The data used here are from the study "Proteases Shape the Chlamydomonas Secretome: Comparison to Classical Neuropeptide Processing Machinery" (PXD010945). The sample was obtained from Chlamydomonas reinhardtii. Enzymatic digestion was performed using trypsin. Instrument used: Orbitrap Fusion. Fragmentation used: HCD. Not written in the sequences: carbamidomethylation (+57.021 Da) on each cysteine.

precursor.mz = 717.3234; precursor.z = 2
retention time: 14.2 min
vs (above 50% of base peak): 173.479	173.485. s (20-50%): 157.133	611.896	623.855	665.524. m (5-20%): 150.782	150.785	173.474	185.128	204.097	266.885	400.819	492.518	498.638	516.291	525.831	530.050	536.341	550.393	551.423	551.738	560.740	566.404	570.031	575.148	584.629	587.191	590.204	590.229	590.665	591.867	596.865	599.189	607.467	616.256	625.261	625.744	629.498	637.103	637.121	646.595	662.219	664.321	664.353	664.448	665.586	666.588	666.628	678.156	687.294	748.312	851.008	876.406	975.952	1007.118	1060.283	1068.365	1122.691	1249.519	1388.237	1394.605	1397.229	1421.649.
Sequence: ALEDEKDKDGEGQ
Certainty: 90%
Close rivals: n/a
Modifications: none; Chemical formula: C57H92N16O27; Bond coverage: 5 of 12; From protein: Uncharacterized protein (CHLRE_17g722350v5, A8J6H1); Order not shown by the fragments: A1-L2, D4-E5, D7-E11, G12-Q13
Peak assignments: 157.133: a2, 185.128: b2, 204.097: y2, 551.738: y10-18^2, 560.740: y10^2, 616.256: y6-17, 625.261: y11^2, 748.312: y7, 876.406: y8, 1249.519: y11